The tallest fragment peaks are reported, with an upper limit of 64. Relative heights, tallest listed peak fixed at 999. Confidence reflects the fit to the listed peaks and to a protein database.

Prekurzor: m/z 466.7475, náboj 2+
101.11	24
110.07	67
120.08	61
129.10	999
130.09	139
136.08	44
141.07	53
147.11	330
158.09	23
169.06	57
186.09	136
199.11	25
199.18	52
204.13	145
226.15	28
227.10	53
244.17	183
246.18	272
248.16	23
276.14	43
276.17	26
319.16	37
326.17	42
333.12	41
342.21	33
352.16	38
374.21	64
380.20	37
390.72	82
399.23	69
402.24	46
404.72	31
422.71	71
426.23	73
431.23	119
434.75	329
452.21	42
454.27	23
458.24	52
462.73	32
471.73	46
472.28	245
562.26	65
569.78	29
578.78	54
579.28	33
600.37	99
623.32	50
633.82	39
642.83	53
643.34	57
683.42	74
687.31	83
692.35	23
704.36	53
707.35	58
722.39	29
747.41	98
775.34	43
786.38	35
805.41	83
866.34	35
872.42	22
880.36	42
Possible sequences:
  ANM[Oxidation]KPEVK 99%
Error: +0.8 ppm; Backbone bonds with an ion: 6 of 7; From protein: OmpA family protein (DWX27_06550, A0A3E4I2T6); Species: Bacteroides intestinalis; Observed mass: 931.480 Da; Cleavage: one end was not made by the enzyme
Fragment ions: y1 = 147.11, y2 = 246.18, y4 = 472.28, y5 = 600.37, y6 = 747.41, y6++ = 374.21, y7++ = 431.23, b2 = 186.09, b3 = 333.12, b6 = 687.31, b7 = 786.38, y1-H2O = 129.10, y1-NH3 = 130.09, y4-H2O = 454.27, y6-CH4SO++ = 342.21, y7-CH4SO++ = 399.23, y7-NH3++ = 422.71, b2-NH3 = 169.06, b6-CH4SO = 623.32, a2 = 158.09, precursor-CH4SO++ = 434.75, precursor-NH3++ = 458.24, PEV internal = 326.17, immonium K = 101.11

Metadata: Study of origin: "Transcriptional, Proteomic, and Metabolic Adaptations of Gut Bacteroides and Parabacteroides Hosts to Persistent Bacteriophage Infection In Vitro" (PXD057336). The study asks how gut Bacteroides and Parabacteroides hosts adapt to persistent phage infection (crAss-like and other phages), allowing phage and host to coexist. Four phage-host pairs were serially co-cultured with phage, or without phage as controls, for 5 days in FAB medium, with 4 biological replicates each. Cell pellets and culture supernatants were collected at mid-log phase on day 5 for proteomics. Digestion: trypsin. Fragmentation was carried out by HCD, with Orbitrap Exploris 480 as the instrument.